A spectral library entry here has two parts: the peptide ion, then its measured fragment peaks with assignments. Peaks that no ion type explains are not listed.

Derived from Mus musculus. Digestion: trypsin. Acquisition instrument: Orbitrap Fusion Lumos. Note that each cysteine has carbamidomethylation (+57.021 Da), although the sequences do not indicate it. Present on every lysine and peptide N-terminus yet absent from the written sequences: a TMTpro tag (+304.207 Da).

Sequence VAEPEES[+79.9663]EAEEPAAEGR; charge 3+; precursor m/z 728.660
169.10(28) <PA internal>,
175.12(54) <y1>,
199.11(47) <EP-CO internal>,
201.09(56) <AE internal>,
227.10(101) <EP internal>,
232.14(160) <y2>,
240.13(40) <PAA internal>,
241.08(32) <EE-H2O internal>,
259.09(37) <EE internal>,
305.21(41) <tag ion>,
356.14(67) <EPE internal>,
361.18(59) <y3>,
369.18(36) <EPAA internal>,
376.29(52) <a1>,
404.28(203) <b1>,
432.22(70) <y4>,
475.32(226) <b2>,
576.37(112) <a3>,
583.28(46) <y6-NH3>,
600.31(72) <y6>,
604.36(1000) <b3>,
701.41(26) <b4>,
711.34(56) <y7-H2O>,
802.46(37) <a5>,
830.46(276) <b5>,
840.38(60) <y8-H2O>,
858.39(335) <y8>,
929.43(230) <y9>,
959.50(58) <b6>,
1028.52(72) <b7-H3PO4>,
1127.50(44) <y11-H3PO4>,
1157.56(117) <b8-H3PO4>,
1228.60(83) <b9-H3PO4>,
1256.54(82) <y12-H3PO4>,
1385.58(30) <y13-H3PO4>
Conf.: confident

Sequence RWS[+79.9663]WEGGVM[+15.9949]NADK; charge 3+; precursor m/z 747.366
231.16(82) <b1 2+>,
305.21(421) <tag ion>,
451.32(1000) <y1>,
461.31(128) <b1>,
565.26(67) <b5 2+>,
566.35(419) <y2>,
619.40(89) <a2>,
637.38(188) <y3>,
716.41(553) <b3-H3PO4>,
751.43(249) <y4>,
834.46(169) <y5-CH4SO>,
902.49(170) <b4-H3PO4>,
1031.54(238) <b5-H3PO4>,
1047.58(136) <y8-CH4SO>,
1088.56(145) <b6-H3PO4>,
1145.58(339) <b7-H3PO4>,
1244.65(145) <b8-H3PO4>,
1391.68(92) <b9-H3PO4>
Conf.: confident

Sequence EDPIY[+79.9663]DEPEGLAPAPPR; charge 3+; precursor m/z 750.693
136.08(41) <immonium Y>,
141.10(43) <AP-CO internal>,
169.10(71) <AP internal>,
175.12(123) <y1>,
199.11(131) <EP-CO internal>,
209.09(38) <EP-H2O internal>,
216.04(389) <immonium Y(ph)>,
227.10(237) <EP internal>,
245.08(87) <DE internal>,
269.16(51) <y5 2+>,
272.17(46) <y2>,
284.12(320) <PEG internal>,
305.21(129) <tag ion>,
352.20(262) <y3-NH3>,
359.06(45) <Y[+79.9663]D internal>,
369.22(280) <y3>,
397.21(56) <PEGL internal>,
406.26(42) <a1>,
434.26(200) <b1>,
440.26(37) <y4>,
454.17(38) <PIY[+79.9663] internal>,
468.24(51) <PEGLA internal>,
531.27(57) <b2-H2O>,
537.31(1000) <y5>,
549.28(965) <b2>,
569.20(82) <DPIY[+79.9663] internal>,
608.35(429) <y6>,
646.34(350) <b3>,
721.43(136) <y7>,
731.42(176) <a4>,
759.42(572) <b4>,
778.46(476) <y8>,
907.50(182) <y9>,
1002.45(176) <b5>,
1004.55(855) <y10>,
1115.58(63) <y11-H2O>,
1117.48(253) <b6>,
1218.52(80) <a7>,
1246.52(483) <b7>,
1248.62(76) <y12>
Conf.: confident

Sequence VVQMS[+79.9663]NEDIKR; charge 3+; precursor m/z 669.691
175.12(512) <y1>,
305.21(542) <tag ion>,
376.29(331) <a1>,
404.28(860) <b1>,
503.35(524) <b2>,
590.39(120) <y2-NH3>,
631.41(409) <b3>,
720.50(790) <y3>,
835.53(249) <y4>,
1078.61(169) <y6>,
1147.64(207) <y7-H3PO4>,
1189.58(268) <b8-H3PO4>,
1278.68(588) <y8-H3PO4>,
1406.73(534) <y9-H3PO4>,
1505.80(1000) <y10-H3PO4>
Conf.: confident